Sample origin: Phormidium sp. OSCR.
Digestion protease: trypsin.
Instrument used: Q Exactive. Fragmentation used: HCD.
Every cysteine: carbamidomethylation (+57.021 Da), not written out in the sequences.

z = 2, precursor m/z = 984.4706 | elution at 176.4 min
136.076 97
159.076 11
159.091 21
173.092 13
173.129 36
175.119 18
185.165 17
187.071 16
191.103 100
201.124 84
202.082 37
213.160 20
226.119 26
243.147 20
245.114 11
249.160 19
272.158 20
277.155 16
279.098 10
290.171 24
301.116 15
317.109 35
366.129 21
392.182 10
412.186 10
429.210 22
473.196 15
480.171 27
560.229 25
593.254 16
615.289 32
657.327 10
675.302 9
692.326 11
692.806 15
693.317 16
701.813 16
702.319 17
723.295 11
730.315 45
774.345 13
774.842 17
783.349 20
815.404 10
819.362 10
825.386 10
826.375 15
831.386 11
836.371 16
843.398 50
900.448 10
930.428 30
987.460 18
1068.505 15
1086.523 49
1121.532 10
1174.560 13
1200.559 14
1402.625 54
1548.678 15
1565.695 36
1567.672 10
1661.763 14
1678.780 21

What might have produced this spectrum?
DANKWDLSGVNSDYIVTA
Estimated probability: 99%

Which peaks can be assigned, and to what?
191.10	y2
290.17	y3
187.07	b2
301.12	b3
429.21	b4
615.29	b5
730.32	b6
843.40	b7
930.43	b8
987.46	b9
1086.52	b10
1200.56	b11
1402.63	b13
701.81	b13(2+)
1565.70	b14
783.35	b14(2+)
1678.78	b15
173.09	y2-18
272.16	y3-18
412.19	b4-17
825.39	b7-18
826.38	b7-17
1068.51	b10-18
692.81	b13-18(2+)
1548.68	b14-17
774.35	b14-18(2+)
774.84	b14-17(2+)
1661.76	b15-17
831.39	b15-17(2+)
159.08	a2
702.32	a6
815.40	a7
173.13	int(LS-28)
185.17	int(IV-28)
201.12	int(LS)
202.08	int(NS)
213.16	int(IV)
243.15	int(NK)
249.16	int(YI-28)
277.16	int(YI)
279.10	int(DY)
317.11	int(NSD)
366.13	int(SDY)
392.18	int(DYI)
480.17	int(NSDY)
136.08	Imm-Y
159.09	Imm-W

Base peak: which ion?
The signal at m/z 191.103 corresponds to y2, namely the last 2 residues (TA), charge 1+.